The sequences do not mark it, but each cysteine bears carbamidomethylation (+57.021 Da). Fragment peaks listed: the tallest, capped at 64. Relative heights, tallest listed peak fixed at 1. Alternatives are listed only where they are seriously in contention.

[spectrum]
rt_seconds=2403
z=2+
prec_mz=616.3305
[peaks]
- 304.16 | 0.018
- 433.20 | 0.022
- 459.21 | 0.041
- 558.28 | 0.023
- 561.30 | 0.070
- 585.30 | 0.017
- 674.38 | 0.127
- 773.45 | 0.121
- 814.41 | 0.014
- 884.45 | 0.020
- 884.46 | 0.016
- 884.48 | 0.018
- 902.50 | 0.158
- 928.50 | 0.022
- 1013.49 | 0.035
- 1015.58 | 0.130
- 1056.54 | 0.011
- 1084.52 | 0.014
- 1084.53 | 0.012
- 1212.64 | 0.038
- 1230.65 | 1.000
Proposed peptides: {"SEIEVIKEER": "99%"}
Chemical formula: C52H90N14O20
Calculated mass: 1230.6456 Da
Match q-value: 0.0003
Observed mass: 1230.646 Da
Marked peaks: 304.16 y2, 433.20 y3, 459.21 b4, 558.28 b5, 561.30 y4, 674.38 y5, 773.45 y6, 884.48 y7-18, 902.50 y7, 928.50 b8, 1015.58 y8

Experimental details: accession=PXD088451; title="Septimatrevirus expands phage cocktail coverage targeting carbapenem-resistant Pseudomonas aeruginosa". enzyme=trypsin. Spectrometer: timsTOF HT.